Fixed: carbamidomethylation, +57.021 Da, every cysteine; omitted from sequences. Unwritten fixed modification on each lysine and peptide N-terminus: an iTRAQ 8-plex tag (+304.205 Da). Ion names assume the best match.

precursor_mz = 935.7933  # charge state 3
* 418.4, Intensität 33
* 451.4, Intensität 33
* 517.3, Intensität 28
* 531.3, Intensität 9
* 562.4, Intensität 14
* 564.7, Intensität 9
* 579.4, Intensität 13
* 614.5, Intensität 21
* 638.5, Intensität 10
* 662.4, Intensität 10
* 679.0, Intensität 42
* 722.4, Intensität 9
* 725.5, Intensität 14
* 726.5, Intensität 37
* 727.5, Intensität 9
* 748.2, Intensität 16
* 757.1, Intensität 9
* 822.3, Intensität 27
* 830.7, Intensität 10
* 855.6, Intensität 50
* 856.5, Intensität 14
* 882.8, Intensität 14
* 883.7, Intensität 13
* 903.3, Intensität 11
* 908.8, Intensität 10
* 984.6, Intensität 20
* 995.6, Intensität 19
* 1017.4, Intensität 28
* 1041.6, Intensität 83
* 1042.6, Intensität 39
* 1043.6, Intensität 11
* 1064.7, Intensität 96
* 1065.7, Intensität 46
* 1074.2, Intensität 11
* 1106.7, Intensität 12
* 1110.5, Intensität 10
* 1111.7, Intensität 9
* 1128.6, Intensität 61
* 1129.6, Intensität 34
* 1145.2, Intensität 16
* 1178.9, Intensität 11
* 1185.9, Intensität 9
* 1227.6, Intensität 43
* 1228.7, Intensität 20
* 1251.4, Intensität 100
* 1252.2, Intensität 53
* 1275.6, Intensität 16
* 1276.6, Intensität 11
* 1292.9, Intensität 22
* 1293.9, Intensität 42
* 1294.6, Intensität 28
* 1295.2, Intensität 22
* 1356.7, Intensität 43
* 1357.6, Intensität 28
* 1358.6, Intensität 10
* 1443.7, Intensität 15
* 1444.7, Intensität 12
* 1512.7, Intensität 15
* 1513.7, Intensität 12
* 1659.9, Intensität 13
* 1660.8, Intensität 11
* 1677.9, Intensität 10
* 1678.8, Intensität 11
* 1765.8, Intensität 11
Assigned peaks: y1 +K = 451.4, y2 +Q = 579.4, y3 +M[+15.9949] = 726.5, y4 +E = 855.6, y5 +E = 984.6, y6 +G = 1041.6, y7 +S = 1128.6, y8 +F = 1275.6, y8²⁺ = 638.5, y10²⁺ +SS = 725.5, y16²⁺ = 1145.2, b1 +I = 418.4, b2 +V = 517.3, b6 = 1064.7, b7 +Y = 1227.6, b7²⁺ = 614.5, b8 +E = 1356.7, b8²⁺ = 679.0, b9 +S = 1443.7, b9²⁺ = 722.4, b11 +SF = 1677.9, y2-NH3 = 562.4, y7-H2O = 1110.5, b10-H2O = 1512.7, b10-H2O²⁺ = 757.1, b11-H2O = 1659.9, b11-H2O²⁺ = 830.7, y3 isotope = 727.5, y4 isotope = 856.5, y6 isotope = 1042.6, b6 isotope = 1065.7, y7-H2O isotope = 1111.7, y7 isotope = 1129.6, b7 isotope = 1228.7, y8 isotope = 1276.6, b8 isotope = 1357.6, b9 isotope = 1444.7, b10-H2O isotope = 1513.7, b11-H2O isotope = 1660.8, b11 isotope = 1678.8
Possible peptides:
  IVSW[+31.9898]LEYESSFSGEEM[+15.9949]QK	probable
Modifications: dioxidation on W4 and oxidation on M16
Molecular formula: C110[13C]14H189N27[15N]2O42S
Error: -3.4 ppm
Share of listed intensity explained: 67%
Protein: Peptidyl-prolyl cis-trans isomerase FKBP4 (Fkbp4, Q9QVC8)
Protein positions: 296-313
Observed mass: 2804.358 Da
Order taken from the database: S3-E6

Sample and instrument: The sample material stems from Rattus rattus. Sample details: material: INS-1E insulinoma cells; strain: INS-1E. Digest: trypsin. Spectra were recorded on LTQ Orbitrap Velos using CID fragmentation. Fragment m/z values are accurate only to about 0.5.